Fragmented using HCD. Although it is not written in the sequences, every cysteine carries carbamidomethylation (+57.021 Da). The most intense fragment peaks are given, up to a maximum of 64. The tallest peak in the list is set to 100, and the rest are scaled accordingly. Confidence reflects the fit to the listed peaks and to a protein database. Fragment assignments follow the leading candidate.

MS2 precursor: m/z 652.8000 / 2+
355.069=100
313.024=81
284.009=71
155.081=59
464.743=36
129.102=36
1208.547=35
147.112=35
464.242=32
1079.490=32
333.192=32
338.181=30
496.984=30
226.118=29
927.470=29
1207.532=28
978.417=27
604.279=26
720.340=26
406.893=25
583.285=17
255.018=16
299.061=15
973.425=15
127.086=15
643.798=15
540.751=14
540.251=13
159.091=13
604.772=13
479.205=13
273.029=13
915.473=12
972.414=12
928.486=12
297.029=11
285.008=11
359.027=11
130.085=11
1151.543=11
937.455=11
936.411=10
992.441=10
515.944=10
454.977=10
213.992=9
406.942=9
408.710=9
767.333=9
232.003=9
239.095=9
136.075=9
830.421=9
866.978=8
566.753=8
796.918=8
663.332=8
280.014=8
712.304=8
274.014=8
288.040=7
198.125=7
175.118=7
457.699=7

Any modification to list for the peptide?
No, there is none to report.

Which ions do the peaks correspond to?
147.112 y1; 333.192 y2; 583.285 y4; 720.340 y5; 1079.490 y9; 540.251 y9²⁺; 1207.532 y11; 604.279 y11²⁺; 155.081 b2; 226.118 b3; 972.414 b10; 129.102 y1-H2O; 130.085 y1-NH3; 566.753 y10-H2O²⁺; 127.086 a2; 198.125 a3; 643.798 parent-H2O²⁺; 136.075 Y immonium; 159.091 W immonium; 540.751 y9²⁺ M+1

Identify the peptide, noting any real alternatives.
PGASGSQHSYWK - very high, 99%

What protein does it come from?
DnaJ homolog subfamily A member 3, mitochondrial (DNAJA3, Q96EY1), residues 164 to 175.

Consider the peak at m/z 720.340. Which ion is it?
m/z 720.340 is y5: the last 5 residues (HSYWK), charge 1+.

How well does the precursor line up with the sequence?
The calculated m/z comes out at 652.8046, for an error of -7.0 ppm.

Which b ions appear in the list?
b2, b3 and b10.